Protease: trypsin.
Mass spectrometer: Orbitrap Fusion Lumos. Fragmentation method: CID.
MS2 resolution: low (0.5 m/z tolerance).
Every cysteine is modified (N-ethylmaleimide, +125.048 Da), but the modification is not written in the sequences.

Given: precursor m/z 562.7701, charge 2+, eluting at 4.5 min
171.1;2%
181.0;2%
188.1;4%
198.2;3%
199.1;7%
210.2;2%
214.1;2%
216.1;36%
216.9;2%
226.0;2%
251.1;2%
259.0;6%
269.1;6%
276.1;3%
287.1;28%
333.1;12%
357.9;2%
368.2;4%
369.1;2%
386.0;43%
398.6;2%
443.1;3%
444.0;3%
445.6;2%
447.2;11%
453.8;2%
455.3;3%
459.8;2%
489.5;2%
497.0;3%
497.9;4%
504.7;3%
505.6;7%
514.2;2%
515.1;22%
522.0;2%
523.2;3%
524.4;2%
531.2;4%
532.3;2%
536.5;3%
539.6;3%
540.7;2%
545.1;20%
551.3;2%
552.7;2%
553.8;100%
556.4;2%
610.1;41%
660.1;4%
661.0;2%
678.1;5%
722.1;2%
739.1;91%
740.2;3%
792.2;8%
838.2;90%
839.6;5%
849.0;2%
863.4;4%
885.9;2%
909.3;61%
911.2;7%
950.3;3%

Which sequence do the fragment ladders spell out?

Given a precursor m/z of 562.7701 and a charge of 2+, the neutral mass equals 1123.526 Da.

The y ladder begins at 19.018 (water plus a proton) and is read from the C-terminus:
y2 276.1: +257.1 = a gap that fits A + W, or E + K/Q, or R + T (order open)
y3 333.1: +57.0 = G
y4 447.2: +114.1 = N
y5 610.1: +162.9 = Y
y6 739.1: +129.0 = E
y7 838.2: +99.1 = V
y8 909.3: +71.1 = A
From the final y ion to the full peptide (MH+): 215.2 = a gap that fits K/Q + S, or N + T (order open)

From the N-terminus, the b series, with one proton (1.007) as its origin:
b2 216.1: +215.1 = a gap that fits K/Q + S, or N + T (order open)
b3 287.1: +71.0 = A
b4 386.0: +98.9 = V
b5 515.1: +129.1 = E
b6 678.1: +163.0 = Y
b7 792.2: +114.1 = N
b9 950.3: +158.1 = a gap that fits A + S, or G + T (order open)
Interval from the last b ion to the full peptide (MH+ less H2O): 156.2 = R

Given the precursor mass, the b ion at 950.3 and the y ion at 276.1 break bonds that are 100.9 apart: T

These singly charged ions give only part of the sequence: (215.1 Da)AVEYNGTR.

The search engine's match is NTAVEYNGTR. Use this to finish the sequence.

215.1 Da is NT, whose residues add up to 215.091.
Peptide mass: 1123.526 Da (calculated).

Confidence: 0.99
Peaks accounted for:
parent-H2O^2 553.8
y6 739.1
y7 838.2
y8 909.3
b4 386.0
y5 610.1
b2 216.1
b3 287.1
b5 515.1
y3 333.1
y4 447.2
b7 792.2
b6 678.1
b6-H2O 660.1
a2 188.1
b4-H2O 368.2
b9 950.3
y2 276.1
y6 M+1 740.2